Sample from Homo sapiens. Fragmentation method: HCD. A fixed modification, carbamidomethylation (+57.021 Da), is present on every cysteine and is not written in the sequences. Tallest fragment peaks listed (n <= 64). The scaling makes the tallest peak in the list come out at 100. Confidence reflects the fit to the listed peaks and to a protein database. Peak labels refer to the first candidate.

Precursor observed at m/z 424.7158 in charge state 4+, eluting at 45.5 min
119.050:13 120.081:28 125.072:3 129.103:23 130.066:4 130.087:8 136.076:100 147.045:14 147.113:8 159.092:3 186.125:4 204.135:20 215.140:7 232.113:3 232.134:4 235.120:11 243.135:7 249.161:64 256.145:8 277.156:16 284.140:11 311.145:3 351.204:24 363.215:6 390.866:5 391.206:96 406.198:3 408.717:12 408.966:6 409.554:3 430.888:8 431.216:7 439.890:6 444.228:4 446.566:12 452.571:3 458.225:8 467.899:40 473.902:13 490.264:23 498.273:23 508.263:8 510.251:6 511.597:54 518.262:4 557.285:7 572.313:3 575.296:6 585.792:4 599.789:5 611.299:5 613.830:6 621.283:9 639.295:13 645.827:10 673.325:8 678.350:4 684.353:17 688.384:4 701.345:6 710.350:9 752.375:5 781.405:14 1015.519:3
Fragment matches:
147.11,y1 +K
204.14,y2 +G
351.20,y3 +F
498.27,y4 +F
684.35,y5 +W
781.41,y6 +P
391.21,y6++
1015.52,y8 +PH
508.26,y8++
572.31,y9++ +K
645.83,y10++ +M[Oxidation]
430.89,y10+++
710.35,y11++ +E
473.90,y11+++
511.60,y12+++ +I
277.16,b2 +YI
406.20,b3 +E
458.23,b7++
599.79,b9++ +PW
673.33,b10++ +F
129.10,y1-H2O
130.09,y1-NH3
186.13,y2-H2O
613.83,y10-CH4SO++
678.35,y11-CH4SO++
701.35,y11-H2O++
249.16,a2
408.72,parent-CH4SO++++
215.14,internal-IE-CO
235.12,internal-PH
243.14,internal-IE
256.15,internal-PW-CO
284.14,internal-PW
363.22,internal-KPH
510.25,internal-M[Oxidation]KPH
120.08,immonium F
136.08,immonium Y
159.09,immonium W
408.97,parent-CH4SO++++ isotope
Plausible peptides: {"YIEM[Oxidation]KPHPWFFGK": "confident"}
Elemental formula: C84H114N18O18S
Calculated mass: 1694.8279 Da
Intensity explained: 77%
Protein's organism: Homo sapiens
Observed mass: 1694.834 Da
Order taken from the database: P6-H7